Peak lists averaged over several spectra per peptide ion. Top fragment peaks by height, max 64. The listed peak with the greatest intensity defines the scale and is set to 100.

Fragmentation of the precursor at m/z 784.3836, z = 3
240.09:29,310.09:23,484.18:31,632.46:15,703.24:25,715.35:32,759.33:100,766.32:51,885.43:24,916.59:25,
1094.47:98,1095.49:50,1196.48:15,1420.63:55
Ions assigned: {"484.18": "b5-H2O", "759.33": "y7", "916.59": "y17-H2O++", "1094.47": "y10", "1095.49": "y10 isotope", "1420.63": "y13"}
Assignment: ADVSEQSITPQTPTHPSVAEEK
Probability correct: 0.60
Close rivals: something unlisted (0.40)

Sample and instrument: Organism of origin: Zea mays. Fragmentation used: HCD. Fragment m/z values are accurate only to about 0.5.